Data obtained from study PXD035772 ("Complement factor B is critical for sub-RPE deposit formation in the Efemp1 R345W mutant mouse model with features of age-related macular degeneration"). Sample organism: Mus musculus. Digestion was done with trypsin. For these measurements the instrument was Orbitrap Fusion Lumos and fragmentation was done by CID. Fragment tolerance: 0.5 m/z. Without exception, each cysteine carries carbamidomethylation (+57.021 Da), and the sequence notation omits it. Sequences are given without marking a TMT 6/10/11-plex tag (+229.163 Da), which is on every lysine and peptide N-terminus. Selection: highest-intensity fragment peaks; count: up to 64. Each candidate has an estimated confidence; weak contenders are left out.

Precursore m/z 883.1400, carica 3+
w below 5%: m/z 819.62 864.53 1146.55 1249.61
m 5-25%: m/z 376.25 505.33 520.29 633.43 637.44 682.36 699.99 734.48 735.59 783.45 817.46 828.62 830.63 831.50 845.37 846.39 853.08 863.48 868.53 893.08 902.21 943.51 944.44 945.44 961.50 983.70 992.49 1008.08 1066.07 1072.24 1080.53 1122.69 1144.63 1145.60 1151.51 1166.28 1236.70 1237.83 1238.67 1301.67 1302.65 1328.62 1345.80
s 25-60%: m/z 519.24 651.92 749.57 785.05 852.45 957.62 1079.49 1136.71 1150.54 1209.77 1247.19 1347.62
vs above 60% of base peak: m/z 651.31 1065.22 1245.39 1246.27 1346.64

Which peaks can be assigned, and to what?
376.25,y1
505.33,y2
519.24,b3
520.29,b3 isotope
633.43,y3
651.31,b7++
682.36,b4
699.99,b8++
734.48,y4
749.57,b9++
785.05,b10++
817.46,a5
819.62,b11-H2O++
828.62,b11++
845.37,b5
852.45,y11++
863.48,y5
864.53,y5 isotope
893.08,b12++ or y12-H2O++
902.21,y12++
944.44,b6
945.44,b6 isotope
957.62,b13++
983.70,y13++
992.49,y6
1008.08,b14++
1065.22,y14++
1072.24,b15++
1079.49,y7
1080.53,y7 isotope
1122.69,y15++
1136.71,b16++
1150.54,y8
1151.51,y8 isotope
1166.28,y16++
1249.61,y9
1301.67,b7
1302.65,b7 isotope
1328.62,y10-H2O
1346.64,y10
1347.62,y10 isotope

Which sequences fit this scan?
SSDYYVKPVASEETQEK
Chance of being right: 0.99
Also possible: nothing close

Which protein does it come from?
S-arrestin (Sag, P20443), residues 252 to 268.

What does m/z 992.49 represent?
m/z 992.49 = y6; the last 6 residues (EETQEK), charge 1+.